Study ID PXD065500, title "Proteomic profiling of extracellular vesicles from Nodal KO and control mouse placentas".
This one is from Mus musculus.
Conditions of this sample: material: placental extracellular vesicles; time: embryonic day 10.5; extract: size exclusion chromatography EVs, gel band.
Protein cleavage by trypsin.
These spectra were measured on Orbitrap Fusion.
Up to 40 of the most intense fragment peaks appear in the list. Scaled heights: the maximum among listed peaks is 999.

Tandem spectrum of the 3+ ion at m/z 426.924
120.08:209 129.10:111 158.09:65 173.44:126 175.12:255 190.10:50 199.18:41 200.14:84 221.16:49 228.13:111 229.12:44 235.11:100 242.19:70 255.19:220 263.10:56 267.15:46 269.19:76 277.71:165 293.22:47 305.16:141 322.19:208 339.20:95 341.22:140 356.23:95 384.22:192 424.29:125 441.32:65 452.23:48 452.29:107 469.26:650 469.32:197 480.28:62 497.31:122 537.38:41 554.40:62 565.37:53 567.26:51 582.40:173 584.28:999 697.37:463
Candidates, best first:
  LKNLLIDFFR	0.99
Molecular formula: C62H99N15O14 | Theoretical neutral mass: 1277.7496 Da | Explained intensity: 75% | Bond coverage: 8 of 9 | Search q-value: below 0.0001 | Neutral mass: 1277.750 Da | Order not shown by the fragments: L1-K2
Peak assignments: 120.08 = immonium F, 158.09 = y(1)-NH3, 175.12 = y(1), 200.14 = int(NL-CO), 228.13 = int(NL), 229.12 = int(ID), 235.11 = int(DF-CO), 242.19 = b(2), 263.10 = int(DF), 305.16 = y(2)-NH3, 322.19 = y(2), 339.20 = b(3)-NH3, 341.22 = int(NLL), 356.23 = b(3), 441.32 = a(4), 452.23 = y(3)-NH3, 452.29 = b(4)-NH3, 469.26 = y(3), 469.32 = b(4), 554.40 = a(5), 565.37 = b(5)-NH3, 567.26 = y(4)-NH3, 582.40 = b(5), 584.28 = y(4), 697.37 = y(5)